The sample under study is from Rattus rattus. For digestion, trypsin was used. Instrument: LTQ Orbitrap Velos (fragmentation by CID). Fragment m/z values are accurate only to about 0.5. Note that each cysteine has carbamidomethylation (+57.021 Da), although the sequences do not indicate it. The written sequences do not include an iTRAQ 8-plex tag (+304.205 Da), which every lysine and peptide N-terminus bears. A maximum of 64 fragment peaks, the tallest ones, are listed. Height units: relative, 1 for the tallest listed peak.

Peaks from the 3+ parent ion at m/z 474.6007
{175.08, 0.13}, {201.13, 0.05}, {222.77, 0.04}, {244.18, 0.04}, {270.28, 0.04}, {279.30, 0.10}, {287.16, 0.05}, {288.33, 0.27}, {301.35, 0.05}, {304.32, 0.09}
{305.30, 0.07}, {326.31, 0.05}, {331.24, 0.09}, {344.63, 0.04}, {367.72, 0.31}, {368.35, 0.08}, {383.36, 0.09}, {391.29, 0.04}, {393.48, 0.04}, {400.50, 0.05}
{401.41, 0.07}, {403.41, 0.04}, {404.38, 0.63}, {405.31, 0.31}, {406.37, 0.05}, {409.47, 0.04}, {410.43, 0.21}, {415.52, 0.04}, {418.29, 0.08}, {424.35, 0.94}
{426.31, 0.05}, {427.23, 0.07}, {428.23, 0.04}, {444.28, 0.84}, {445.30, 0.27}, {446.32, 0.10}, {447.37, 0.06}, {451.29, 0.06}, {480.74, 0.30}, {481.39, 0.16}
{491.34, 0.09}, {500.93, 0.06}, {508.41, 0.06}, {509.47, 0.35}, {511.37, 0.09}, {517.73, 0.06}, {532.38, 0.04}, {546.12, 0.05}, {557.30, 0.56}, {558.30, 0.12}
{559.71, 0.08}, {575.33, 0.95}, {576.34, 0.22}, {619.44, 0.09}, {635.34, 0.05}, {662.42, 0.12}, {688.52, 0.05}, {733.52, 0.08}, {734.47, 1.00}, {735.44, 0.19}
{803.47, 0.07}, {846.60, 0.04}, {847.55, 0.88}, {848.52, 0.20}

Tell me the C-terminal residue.
Arginine [R].

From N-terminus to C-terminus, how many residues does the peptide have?
It has 10 residues.

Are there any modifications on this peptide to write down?
None to report.

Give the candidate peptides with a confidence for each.
VSQDLIGTER
Match confidence: 0.99

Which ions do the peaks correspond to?
175.08 y1+; 279.30 y5-H2O++; 287.16 y2-NH3+; 288.33 y5++; 304.32 y2+; 367.72 b4++; 404.38 b1+; 405.31 y3+; 406.37 y3+ M+1; 424.35 b5++; 444.28 y4-H2O+; 480.74 b6++; 491.34 b2+; 509.47 b7++; 575.33 y5+; 576.34 y5+ M+1; 619.44 b3+; 688.52 y6+; 734.47 b4+; 735.44 b4+ M+1; 803.47 y7+; 847.55 b5+; 848.52 b5+ M+1

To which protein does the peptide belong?
Inhibitor of nuclear factor kappa-B kinase-interacting protein (Ikbip, Q5EAJ6, Rattus norvegicus), residues 283 to 292.

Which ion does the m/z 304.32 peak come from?
Ion y2+ is the peak at m/z 304.32: the last 2 residues (ER), charge 1+.